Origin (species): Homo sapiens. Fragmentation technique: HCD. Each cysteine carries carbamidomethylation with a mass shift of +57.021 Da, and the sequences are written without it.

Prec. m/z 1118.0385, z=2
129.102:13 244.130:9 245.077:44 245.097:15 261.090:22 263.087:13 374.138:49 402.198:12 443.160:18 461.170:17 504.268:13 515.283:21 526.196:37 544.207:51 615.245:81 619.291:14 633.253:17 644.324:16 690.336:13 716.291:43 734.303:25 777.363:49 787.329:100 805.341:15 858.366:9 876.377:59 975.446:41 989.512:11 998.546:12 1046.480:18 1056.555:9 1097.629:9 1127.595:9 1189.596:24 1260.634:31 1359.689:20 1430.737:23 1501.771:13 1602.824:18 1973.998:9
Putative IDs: {"[Acetyl]-AMESTATAAVAAELVSADKIED": 0.99}
Chemical formula: C93H155N23O38S
Calculated mass: 2234.0624 Da
Protein match: Nuclear autoantigenic sperm protein (NASP, P49321)
Protein's organism: Homo sapiens
Order not shown by the fragments: A1-M2, T5-A6, A12-E13, L14-V15, K19-I20, E21-D22
Assignments:
mz,ion
244.130,DK internal
245.077,y2-H2O
245.097,b2
261.090,ME internal
263.087,y2
374.138,b3
402.198,SADK internal
443.160,b4-H2O
461.170,b4
504.268,y4
544.207,b5-H2O
615.245,b6-H2O
619.291,y5
633.253,b6
690.336,y6
716.291,b7-H2O
734.303,b7
777.363,y7
787.329,b8-H2O
805.341,b8
858.366,b9-H2O
876.377,b9
975.446,b10
989.512,y9
1046.480,b11
1189.596,y11
1260.634,y12
1359.689,y13
1430.737,y14
1501.771,y15
1602.824,y16